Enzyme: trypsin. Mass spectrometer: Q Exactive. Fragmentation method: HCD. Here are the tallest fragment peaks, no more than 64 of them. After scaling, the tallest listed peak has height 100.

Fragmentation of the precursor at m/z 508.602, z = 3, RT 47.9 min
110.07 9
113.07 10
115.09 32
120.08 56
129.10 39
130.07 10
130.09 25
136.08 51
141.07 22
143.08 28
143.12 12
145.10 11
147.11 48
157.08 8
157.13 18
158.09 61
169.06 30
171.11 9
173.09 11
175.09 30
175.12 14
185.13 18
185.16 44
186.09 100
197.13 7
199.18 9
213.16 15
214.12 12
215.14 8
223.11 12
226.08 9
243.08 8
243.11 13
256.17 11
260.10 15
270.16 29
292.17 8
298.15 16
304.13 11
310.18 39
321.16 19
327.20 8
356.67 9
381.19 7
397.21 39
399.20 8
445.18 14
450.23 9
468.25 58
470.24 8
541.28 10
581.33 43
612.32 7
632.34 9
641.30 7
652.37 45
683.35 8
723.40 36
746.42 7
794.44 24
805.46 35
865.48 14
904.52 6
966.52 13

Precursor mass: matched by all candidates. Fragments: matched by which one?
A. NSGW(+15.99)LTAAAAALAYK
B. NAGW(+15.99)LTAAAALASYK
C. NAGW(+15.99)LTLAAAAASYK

It is B, NAGW(+15.99)LTAAAALASYK. Series b and y, matched ions: 2 for A, 13 for B and 9 for C.

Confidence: 90%
Peak identities: internal AA-CO 115.09, y1-H2O 129.10, y1-NH3 130.09, immonium Y 136.08, internal AA 143.08, internal TA-CO 145.10, y1 147.11, internal AL-CO 157.13, a2 158.09, b2-NH3 169.06, internal TA 173.09, internal AL 185.13, b2 186.09, internal LT-H2O 197.13, internal AAA 214.12, internal LT 215.14, b3-NH3 226.08, b3 243.11, internal AAL 256.17, internal GW(+15.99) 260.10, y2-H2O 292.17, y2 310.18, internal AAAL 327.20, y3 397.21, b4 445.18, y4-H2O 450.23, y4 468.25, y5 581.33, y12-H2O 2+ 632.34, b6-H2O 641.30, y6 652.37, y7 723.40, y8 794.44, y9 865.48, y10 966.52